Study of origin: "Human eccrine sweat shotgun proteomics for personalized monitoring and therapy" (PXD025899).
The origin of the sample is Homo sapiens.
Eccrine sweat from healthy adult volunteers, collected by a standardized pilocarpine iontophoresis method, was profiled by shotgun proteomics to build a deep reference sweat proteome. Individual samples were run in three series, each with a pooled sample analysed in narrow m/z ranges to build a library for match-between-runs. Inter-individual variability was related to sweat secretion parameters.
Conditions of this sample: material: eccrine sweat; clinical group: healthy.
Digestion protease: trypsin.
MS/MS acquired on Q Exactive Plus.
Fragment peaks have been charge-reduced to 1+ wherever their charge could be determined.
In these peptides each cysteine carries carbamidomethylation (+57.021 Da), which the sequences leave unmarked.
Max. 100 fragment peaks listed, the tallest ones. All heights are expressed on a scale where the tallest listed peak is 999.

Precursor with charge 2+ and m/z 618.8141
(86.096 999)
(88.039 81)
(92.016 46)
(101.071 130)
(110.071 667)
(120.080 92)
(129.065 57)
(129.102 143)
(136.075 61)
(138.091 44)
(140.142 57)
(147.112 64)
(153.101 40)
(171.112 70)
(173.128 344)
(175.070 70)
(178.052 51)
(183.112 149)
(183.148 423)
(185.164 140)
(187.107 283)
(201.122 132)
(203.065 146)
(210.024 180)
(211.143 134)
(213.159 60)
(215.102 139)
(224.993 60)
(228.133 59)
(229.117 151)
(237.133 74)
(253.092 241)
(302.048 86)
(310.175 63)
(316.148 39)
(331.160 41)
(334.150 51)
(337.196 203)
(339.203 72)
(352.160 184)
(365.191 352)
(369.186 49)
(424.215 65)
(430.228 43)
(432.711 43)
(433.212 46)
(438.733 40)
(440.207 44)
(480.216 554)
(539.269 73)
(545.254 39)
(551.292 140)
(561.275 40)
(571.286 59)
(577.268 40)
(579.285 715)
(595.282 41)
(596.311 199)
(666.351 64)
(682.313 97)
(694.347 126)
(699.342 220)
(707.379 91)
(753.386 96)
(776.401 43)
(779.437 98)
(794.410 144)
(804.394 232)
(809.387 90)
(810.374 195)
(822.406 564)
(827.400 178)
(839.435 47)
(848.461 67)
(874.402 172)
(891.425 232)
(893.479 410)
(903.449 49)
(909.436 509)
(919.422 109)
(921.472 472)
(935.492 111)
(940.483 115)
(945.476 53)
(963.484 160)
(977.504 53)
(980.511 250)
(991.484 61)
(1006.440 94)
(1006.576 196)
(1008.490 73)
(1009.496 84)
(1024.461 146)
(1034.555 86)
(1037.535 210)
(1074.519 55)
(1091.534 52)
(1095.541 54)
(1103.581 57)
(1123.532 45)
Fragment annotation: imm. L/I (86.096), y_5 (579.285), y_9 (921.472), b_2 (229.117), a_2 (201.122), imm. Q (101.071), y_10 isotope (1009.496), a_1 (88.039), y_10 (1008.490), y_10-NH3 (991.484), y_11-H2O (1103.581), y_9-H2O (903.449), y_4-H2O (433.212), y_5-H2O (561.275), b_3 (316.148), b_6 (545.254)
Possible sequences:
1. DLSATGLQMSTL (doubtful)
2. SVDLQTFPSSR (doubtful)
The fragments do not clearly separate these candidates.